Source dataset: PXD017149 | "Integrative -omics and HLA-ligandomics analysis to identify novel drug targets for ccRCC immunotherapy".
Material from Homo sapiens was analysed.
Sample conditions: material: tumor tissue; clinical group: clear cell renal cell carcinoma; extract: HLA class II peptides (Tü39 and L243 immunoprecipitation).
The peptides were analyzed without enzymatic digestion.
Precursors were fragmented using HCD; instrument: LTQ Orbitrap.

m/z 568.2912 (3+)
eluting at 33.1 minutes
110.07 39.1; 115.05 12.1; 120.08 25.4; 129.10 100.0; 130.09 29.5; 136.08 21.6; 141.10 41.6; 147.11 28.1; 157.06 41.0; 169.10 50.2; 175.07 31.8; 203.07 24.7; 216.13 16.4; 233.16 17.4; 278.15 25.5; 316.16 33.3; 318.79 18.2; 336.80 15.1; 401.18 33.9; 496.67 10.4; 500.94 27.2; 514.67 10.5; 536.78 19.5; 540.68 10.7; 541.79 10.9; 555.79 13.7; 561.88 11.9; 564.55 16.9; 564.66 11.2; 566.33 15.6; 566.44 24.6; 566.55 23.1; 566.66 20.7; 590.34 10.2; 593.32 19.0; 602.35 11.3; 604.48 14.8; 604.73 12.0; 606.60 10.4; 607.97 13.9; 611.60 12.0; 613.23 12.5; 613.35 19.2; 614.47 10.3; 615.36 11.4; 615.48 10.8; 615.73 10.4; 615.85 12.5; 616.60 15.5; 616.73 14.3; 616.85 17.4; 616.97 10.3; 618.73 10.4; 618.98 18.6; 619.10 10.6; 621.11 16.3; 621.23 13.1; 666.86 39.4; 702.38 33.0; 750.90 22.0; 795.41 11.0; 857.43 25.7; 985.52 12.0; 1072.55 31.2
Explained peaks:
ion	m/z
y1 +K	147.11
y2 +M	278.15
y7	857.43
y8 +K	985.52
y9 +S	1072.55
y9(2+)	536.78
y10(2+) +I	593.32
y11(2+) +F	666.86
y12(2+) +A	702.38
y13(2+) +P	750.90
y13(3+)	500.94
b2 +SD	203.07
y1-H2O	129.10
y1-NH3	130.09
a2	175.07
internal PAF	316.16
immonium H	110.07
immonium F	120.08
Call: SDPAFISKTNNHIMK (99%)
Modifications: none
Formula: C74H119N21O23S
Monoisotopic mass: 1701.8508 Da
Share of listed intensity explained: 43%
Protein: Heparin cofactor 2 (SERPIND1, P05546)
Location: 254-268
Protein's organism: Homo sapiens